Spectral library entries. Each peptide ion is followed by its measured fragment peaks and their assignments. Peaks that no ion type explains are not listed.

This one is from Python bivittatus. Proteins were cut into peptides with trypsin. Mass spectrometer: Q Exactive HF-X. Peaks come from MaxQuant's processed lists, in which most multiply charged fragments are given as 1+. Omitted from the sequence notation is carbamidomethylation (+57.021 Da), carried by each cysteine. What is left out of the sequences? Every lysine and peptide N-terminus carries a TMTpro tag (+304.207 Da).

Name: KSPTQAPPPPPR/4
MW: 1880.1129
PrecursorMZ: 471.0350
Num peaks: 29
112.087 3 immonium R-NH3
158.092 4 y1-NH3
167.118 5 int. PP-CO
175.119 21 y1
195.113 10 int. PP
233.642 11 y4^2
255.145 5 y2-NH3
272.172 7 y2
305.214 8 whole tag
352.198 10 y3-NH3
369.225 19 y3
449.253 10 y4-NH3
466.277 63 y4
546.304 4 y5-NH3
563.330 100 y5
660.383 65 y6
709.521 4 a1
731.420 6 y7
737.516 20 b1
796.553 5 a2
806.538 7 b2-H2O
824.548 72 b2
1004.638 43 b4-H2O
1022.649 29 b4
1122.713 17 a5
1132.698 10 b5-H2O
1150.707 56 b5
1193.750 7 a6
1221.744 19 b6
Confidence in the match: very high, 99%